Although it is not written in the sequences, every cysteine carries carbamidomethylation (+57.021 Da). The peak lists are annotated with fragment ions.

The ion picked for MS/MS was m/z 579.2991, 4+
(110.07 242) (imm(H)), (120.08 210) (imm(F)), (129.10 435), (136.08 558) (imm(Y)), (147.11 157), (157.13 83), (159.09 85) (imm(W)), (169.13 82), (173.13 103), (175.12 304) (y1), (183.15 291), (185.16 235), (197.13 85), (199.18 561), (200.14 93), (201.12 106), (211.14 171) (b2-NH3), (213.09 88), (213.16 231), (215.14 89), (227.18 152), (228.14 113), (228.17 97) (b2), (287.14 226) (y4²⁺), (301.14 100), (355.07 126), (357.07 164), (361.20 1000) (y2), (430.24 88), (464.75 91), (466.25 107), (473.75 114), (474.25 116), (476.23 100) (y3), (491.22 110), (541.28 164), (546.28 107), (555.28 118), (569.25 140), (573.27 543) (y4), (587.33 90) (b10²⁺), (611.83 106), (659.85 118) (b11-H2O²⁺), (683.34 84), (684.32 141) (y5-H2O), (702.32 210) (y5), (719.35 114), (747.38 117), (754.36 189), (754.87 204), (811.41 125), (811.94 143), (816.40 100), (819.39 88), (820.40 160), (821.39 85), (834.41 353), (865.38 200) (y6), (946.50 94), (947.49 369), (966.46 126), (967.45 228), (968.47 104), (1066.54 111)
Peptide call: KVPLLHNFHSYLYEPDWR
Match confidence: probable
Could also be: none found
PTMs: none; Monoisotopic mass: 2313.1695 Da; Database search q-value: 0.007; Species: Bos taurus

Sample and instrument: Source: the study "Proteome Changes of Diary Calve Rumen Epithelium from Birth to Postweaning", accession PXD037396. The sample analysed here came from Bos taurus. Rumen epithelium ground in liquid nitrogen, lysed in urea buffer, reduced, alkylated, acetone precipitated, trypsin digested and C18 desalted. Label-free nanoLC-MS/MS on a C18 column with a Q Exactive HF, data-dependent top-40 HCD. The sample: strain: Holstein; material: rumen epithelium. Digestion enzyme: trypsin. Instrument and fragmentation method: Q Exactive HF, HCD.